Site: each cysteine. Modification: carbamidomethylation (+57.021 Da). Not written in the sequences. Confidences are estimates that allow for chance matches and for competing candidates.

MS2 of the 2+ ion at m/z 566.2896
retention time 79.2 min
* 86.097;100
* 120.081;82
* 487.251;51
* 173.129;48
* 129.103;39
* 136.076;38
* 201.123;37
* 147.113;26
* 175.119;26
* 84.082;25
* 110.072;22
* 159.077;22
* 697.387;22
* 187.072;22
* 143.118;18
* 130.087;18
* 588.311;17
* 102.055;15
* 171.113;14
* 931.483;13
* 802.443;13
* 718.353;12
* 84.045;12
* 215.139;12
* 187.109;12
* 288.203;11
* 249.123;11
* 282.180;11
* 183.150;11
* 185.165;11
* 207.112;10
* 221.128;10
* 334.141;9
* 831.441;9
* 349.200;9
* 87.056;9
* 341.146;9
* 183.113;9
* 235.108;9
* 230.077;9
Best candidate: DAFTPLPNEK
Confidence in the match: very high
Modified residues: none | Theoretical neutral mass: 1130.5608 Da | Precursor mass error: +3.4 ppm | Matched intensity: 57% | Backbone bonds with an ion: 5 of 9 | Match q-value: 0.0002 | Protein: Amino acid transporter (aat-9, Q9NA91) | Protein positions: 205-214 | Taxon: Caenorhabditis elegans | Observed mass: 1130.565 Da | Order taken from the database: D1-A2, P5-L6, P7-E9
Fragment assignments: imm. E-H2O 84.05; imm. K-NH3 84.08; imm. L/I 86.10; imm. N 87.06; imm. E 102.06; imm. F 120.08; y1-H2O 129.10; y1-NH3 130.09; y1 147.11; a2 159.08; b2 187.07; int(FT-CO) 221.13; int(FT) 249.12; b3 334.14; int(PNE) 341.15; y6++ 349.20; y4 487.25; y6 697.39

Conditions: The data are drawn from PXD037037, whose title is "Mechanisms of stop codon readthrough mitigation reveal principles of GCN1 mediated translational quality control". The study's record names Caenorhabditis elegans and Homo sapiens. Protease for the digest: trypsin. Precursors were fragmented using HCD; instrument: Q Exactive HF.